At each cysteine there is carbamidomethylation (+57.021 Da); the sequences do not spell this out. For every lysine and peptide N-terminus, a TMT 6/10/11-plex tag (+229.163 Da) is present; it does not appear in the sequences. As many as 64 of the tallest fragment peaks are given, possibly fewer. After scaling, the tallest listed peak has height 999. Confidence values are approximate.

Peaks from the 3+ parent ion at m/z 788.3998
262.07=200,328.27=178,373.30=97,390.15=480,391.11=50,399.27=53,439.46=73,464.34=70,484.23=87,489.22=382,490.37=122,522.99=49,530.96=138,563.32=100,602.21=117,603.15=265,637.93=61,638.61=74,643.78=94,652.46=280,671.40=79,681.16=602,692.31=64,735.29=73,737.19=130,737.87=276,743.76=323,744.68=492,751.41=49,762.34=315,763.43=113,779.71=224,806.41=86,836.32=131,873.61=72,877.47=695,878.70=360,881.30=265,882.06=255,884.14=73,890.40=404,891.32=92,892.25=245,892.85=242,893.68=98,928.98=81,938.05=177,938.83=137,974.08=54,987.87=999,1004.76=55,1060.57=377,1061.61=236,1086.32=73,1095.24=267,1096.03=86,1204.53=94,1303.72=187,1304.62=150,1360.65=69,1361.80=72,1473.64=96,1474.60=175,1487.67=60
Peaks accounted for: 262.07 y2, 390.15 y3, 489.22 y4, 602.21 y5, 762.34 y6, 890.40 y7, 1060.57 y9, 530.96 y9^2+, 637.93 y11^2+, 743.76 y13^2+, 779.71 y14^2+, 836.32 y15^2+, 464.34 b2, 563.32 b3, 692.31 b4, 806.41 b5, 877.47 b6, 1204.53 b9, 603.15 b9^2+, 1303.72 b10, 652.46 b10^2+, 1360.65 b11, 681.16 b11^2+, 1473.64 b12, 737.87 b12^2+, 881.30 b14^2+, 938.05 b15^2+, 987.87 b16^2+, 1095.24 b18^2+, 928.98 b15-H2O^2+, 643.78 b10-H2O^2+ or b10-NH3^2+, 391.11 y3 13C, 490.37 y4 13C, 763.43 y6 13C, 891.32 y7 13C, 1061.61 y9 13C, 1304.62 b10 13C, 1361.80 b11 13C
First choice: YAVENAPDDVGIQCLVQSR (0.99)
Mods: only the fixed ones | Elemental formula: C98[13C]4H164N27[15N]O34S | Calculated mass: 2362.1790 Da | Bonds covered: 16 of 18 | Protein match: 2-isopropylmalate synthase 2, mitochondrial (LEU9, Q12166) | Protein positions: 115-133

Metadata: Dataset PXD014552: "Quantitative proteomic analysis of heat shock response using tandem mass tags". The origin of the sample is Saccharomyces cerevisiae. Experimental condition: run type: fraction series; method: TMT 2-plex, multinotch SPS-MS3, Orbitrap Fusion; fraction: super-fraction 10. Fragments were measured at unit resolution, so match them within 0.5 m/z.